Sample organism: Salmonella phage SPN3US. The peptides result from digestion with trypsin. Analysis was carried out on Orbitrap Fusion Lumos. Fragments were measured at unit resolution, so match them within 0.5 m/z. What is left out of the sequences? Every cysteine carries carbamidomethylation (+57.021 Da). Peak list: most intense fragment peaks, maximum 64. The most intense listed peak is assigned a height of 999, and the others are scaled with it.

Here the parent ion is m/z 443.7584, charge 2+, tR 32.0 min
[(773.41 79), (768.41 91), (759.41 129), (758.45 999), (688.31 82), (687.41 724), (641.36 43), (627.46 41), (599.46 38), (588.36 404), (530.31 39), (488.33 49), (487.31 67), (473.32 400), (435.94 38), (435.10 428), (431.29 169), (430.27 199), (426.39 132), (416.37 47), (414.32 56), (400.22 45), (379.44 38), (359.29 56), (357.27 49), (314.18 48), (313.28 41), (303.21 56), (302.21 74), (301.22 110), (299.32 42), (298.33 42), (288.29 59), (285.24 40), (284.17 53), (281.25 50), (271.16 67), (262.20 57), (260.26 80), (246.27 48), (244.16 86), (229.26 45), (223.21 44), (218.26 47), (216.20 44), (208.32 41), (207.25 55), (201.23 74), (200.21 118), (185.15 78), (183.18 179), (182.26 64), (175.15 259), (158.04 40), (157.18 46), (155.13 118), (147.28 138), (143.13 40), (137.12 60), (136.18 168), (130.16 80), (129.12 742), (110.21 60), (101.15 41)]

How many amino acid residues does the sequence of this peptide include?
8 amino acid residues.

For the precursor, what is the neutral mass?
885.502 Da, from (m/z − 1.00728) × 2.

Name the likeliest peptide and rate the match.
KAVDNALR (prob. 99%)

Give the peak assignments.
758.45	y(7)
687.41	y(6)
435.10	parent-18^2+
588.36	y(5)
473.32	y(4)
175.15	y(1)
183.18	b(2)-17
759.41	y(7) M+1
200.21	b(2)
688.31	y(6) M+1
288.29	y(2)
359.29	y(3)
414.32	b(4)
281.25	b(3)-18
157.18	y(1)-18
101.15	a(1)
599.46	b(6)

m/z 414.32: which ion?
Assignment for m/z 414.32: b(4), i.e. the first 4 residues (KAVD), charge 1+.

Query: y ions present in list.
y1, y2, y3, y4, y5, y6 and y7.

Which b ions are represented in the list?
b2, b4 and b6.